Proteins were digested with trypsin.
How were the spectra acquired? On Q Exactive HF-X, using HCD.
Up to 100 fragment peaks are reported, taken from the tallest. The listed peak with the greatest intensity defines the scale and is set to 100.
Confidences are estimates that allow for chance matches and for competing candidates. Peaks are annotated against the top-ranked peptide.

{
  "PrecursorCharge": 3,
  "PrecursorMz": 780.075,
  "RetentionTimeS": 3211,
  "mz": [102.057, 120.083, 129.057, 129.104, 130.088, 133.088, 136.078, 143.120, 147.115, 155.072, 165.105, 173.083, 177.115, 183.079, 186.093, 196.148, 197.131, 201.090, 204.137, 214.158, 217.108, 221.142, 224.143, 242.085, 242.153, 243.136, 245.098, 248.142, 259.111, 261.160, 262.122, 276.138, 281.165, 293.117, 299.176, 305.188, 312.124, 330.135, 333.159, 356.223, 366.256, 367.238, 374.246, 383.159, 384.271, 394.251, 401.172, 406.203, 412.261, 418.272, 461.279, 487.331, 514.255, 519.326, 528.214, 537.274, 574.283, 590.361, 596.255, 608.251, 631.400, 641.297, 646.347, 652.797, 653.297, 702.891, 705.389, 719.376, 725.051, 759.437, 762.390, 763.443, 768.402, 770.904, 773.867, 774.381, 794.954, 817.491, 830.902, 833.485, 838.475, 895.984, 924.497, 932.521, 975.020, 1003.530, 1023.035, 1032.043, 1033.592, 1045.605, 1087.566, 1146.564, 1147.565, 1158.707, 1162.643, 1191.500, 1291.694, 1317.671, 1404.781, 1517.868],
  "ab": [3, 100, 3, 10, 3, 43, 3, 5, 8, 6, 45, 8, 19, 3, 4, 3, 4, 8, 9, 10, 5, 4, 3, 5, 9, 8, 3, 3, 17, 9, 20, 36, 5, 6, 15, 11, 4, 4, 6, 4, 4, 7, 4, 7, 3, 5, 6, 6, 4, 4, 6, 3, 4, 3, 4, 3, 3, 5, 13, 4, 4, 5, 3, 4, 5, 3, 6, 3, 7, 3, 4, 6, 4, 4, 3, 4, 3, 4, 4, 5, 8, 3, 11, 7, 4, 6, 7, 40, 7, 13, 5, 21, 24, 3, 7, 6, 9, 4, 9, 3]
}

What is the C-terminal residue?
Lysine [K].

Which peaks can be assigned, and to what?
147.115 is y1; 204.137 is y2; 305.188 is y3; 418.272 is y4; 519.326 is y5; 590.361 is y6; 705.389 is y7; 833.485 is y8; 1162.643 is y11; 1291.694 is y12; 646.347 is y12++; 1404.781 is y13; 702.891 is y13++; 1517.868 is y14; 759.437 is y14++; 794.954 is y15++; 838.475 is y16++; 895.984 is y17++; 924.497 is y18++; 975.020 is y19++; 1003.530 is y20++; 1032.043 is y21++; 276.138 is b2; 333.159 is b3; 129.104 is y1-H2O; 130.088 is y1-NH3; 1023.035 is y21-H2O++; 1087.566 is y22-NH3++; 259.111 is b2-NH3; 248.142 is a2; 243.136 is int(LE); 356.223 is int(LLE); 102.057 is Imm-E; 120.083 is Imm-F

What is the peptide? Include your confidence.
FQGGTGDSALLEESLKDATLTGK (0.99)
Another precursor seems to contribute: EAEAILDSVGITVNK (2+), giving 201.090 is b2; 261.160 is y2; 330.135 is b3; 401.172 is b4; 461.279 is y4; 514.255 is b5; 817.491 is y8; 932.521 is y9; 1045.605 is y10